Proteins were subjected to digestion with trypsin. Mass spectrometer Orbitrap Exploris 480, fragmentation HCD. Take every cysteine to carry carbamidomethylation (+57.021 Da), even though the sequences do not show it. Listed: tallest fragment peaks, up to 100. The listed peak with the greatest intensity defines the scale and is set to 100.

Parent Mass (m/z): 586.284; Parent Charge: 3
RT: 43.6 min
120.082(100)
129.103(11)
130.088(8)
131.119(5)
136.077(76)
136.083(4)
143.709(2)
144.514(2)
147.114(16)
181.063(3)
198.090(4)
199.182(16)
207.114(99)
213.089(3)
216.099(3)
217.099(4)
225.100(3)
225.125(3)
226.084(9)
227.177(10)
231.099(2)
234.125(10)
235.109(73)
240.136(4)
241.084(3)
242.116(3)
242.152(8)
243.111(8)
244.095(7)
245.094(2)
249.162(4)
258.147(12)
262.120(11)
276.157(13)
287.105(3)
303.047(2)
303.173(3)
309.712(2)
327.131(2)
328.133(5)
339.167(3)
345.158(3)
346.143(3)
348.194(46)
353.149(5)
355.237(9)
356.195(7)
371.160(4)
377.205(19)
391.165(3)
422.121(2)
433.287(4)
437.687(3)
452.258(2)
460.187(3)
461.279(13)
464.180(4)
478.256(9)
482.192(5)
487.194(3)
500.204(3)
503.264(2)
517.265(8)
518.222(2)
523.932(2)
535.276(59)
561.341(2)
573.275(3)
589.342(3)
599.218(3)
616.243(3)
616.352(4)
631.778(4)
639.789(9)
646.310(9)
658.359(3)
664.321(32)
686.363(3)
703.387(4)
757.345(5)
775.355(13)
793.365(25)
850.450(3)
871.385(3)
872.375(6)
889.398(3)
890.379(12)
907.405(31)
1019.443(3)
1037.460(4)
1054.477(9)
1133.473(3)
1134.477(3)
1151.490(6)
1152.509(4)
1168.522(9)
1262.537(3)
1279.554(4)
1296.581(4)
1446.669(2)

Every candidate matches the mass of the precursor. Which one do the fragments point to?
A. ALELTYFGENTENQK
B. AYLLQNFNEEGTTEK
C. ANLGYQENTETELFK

AYLLQNFNEEGTTEK, listed as B.

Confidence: 0.99
Labelled peaks:
  120.082 Imm-F
  129.103 y1-H2O
  130.088 y1-NH3
  136.077 Imm-Y
  147.114 y1
  199.182 int(LL-CO)
  207.114 a2
  213.089 int(TE-H2O)
  216.099 int(NE-CO)
  217.099 b2-H2O
  226.084 int(NE-H2O)
  227.177 int(LL)
  231.099 int(TE)
  234.125 int(NF-CO)
  235.109 b2
  242.152 int(LQ)
  243.111 int(QN)
  244.095 int(NE)
  258.147 y2-H2O
  262.120 int(NF)
  276.157 y2
  348.194 b3
  355.237 int(LLQ)
  356.195 int(LQN)
  377.205 y3
  391.165 int(FNE)
  433.287 a4
  461.279 b4
  478.256 y4
  503.264 int(LQNF)
  517.265 y5-H2O
  535.276 y5
  561.341 a5
  589.342 b5
  639.789 y11-H2O^2
  646.310 y6-H2O
  664.321 y6
  686.363 b6-NH3
  703.387 b6
  775.355 y7-H2O
  793.365 y7
  850.450 b7
  889.398 y8-H2O
  890.379 y8-NH3
  907.405 y8
  1037.460 y9-NH3
  1054.477 y9
  1151.490 y10-NH3
  1168.522 y10
  1279.554 y11-NH3
  1296.581 y11